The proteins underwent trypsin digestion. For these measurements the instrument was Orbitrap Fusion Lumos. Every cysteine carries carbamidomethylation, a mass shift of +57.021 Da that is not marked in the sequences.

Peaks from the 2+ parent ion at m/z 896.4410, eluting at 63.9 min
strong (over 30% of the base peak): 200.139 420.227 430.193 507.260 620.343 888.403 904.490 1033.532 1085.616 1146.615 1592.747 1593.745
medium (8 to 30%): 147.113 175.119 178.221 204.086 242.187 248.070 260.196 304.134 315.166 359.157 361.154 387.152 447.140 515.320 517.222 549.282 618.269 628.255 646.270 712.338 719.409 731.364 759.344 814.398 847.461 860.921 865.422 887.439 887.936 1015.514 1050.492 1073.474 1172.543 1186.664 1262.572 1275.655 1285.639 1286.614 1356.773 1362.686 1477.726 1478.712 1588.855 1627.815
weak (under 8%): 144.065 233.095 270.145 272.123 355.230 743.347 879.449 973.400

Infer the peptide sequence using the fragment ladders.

The 2+ precursor ion, m/z 896.4410, has neutral mass 1790.867 Da.

The y-ion series, read from the C-terminus, with a start of 19.018 (water plus a proton):
y1 147.113: +128.095 = K
y2 260.196: +113.083 = L/I
y3 420.227: +160.031 = C(+57.02)
y4 507.260: +87.033 = S
y5 620.343: +113.083 = L/I
y6 719.409: +99.066 = V
y7 847.461: +128.052 = Q
y8 904.490: +57.029 = G
y9 1033.532: +129.042 = E
y10 1146.615: +113.083 = L/I
y11 1275.655: +129.040 = E
y12 1362.686: +87.031 = S
y13 1477.726: +115.040 = D
y14 1592.747: +115.021 = D
Subtract the last y ion from the whole peptide (MH+): 199.13 = a gap that could be A + K

b ladder, read from the N-terminal end, beginning with a proton (1.007):
b2 200.139: +199.132 = a gap that could be A + K
b3 315.166: +115.027 = D
b4 430.193: +115.027 = D
b5 517.222: +87.029 = S
b6 646.270: +129.048 = E
b7 759.344: +113.074 = L/I
b8 888.403: +129.059 = E
b10 1073.474: +185.071 = a gap that could be A + N, or G + Q
b11 1172.543: +99.069 = V
b12 1285.639: +113.096 = L/I

Reading, N- to C-terminus: {199.132}DDSELEGQVLSCLK (unresolved stretches are given as masses). L stands for leucine or isoleucine, which have the same mass.

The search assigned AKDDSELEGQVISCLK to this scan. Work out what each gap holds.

199.132: AK, 199.132 by calculation
The whole peptide comes to 1790.872 Da, against 1790.867 measured.

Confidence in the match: 99%
Matched peaks:
507.260: y4
904.490: y8
1033.532: y9
1146.615: y10
1593.745: y14 isotope
620.343: y5
1592.747: y14
888.403: b8
200.139: b2
420.227: y3
430.193: b4
1172.543: b11
1362.686: y12
1275.655: y11
719.409: y6
646.270: b6
887.936: p-NH3 2+
1477.726: y13
315.166: b3
1073.474: b10
887.439: p-H2O 2+
260.196: y2
759.344: b7
1285.639: b12
860.921: y15 2+
147.113: y1
847.461: y7
628.255: b6-H2O
618.269: a6
359.157: int. KDD
242.187: y2-H2O
248.070: int. SC
1015.514: y9-H2O
361.154: int. ISC
517.222: b5